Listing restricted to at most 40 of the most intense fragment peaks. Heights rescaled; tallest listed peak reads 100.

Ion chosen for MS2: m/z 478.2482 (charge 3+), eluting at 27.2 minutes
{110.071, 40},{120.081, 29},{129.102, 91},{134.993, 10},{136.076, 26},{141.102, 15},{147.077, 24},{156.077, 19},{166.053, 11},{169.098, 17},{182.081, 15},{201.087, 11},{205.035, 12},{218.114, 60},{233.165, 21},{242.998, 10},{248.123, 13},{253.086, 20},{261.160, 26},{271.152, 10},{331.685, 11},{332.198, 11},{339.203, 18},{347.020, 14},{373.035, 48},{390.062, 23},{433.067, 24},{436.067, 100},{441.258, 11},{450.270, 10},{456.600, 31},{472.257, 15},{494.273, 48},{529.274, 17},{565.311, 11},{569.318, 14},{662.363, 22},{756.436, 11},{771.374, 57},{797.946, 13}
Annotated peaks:
  771.374 b7
  494.273 y4
  110.071 immonium H
  662.363 y6
  156.077 y1
  339.203 internal PLQ
  569.318 b5
  565.311 y5
  331.685 y6^2
  441.258 b4
  271.152 b2
Suggested sequence: NRLGQSDPAPLQH
Confidence in the match: 99%
Not ruled out: n/a
Modifications: none; Chemical formula: C60H97N21O20; Theoretical neutral mass: 1431.7219 Da; Precursor error: +0.6 ppm; Share of listed intensity explained: 26%; Bond coverage: 7 of 12; Organism: Homo sapiens; Residues whose order the peaks leave open: N1-R2, L3-G4, S6-D7, P10-Q12

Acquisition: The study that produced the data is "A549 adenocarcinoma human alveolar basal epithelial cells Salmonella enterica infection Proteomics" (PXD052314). Species in the dataset: Escherichia coli and Homo sapiens. Sample details: strain: A549; material: cells. Sample preparation did not include digestion with a protease. Mass spectrometer Orbitrap Exploris 480, fragmentation HCD.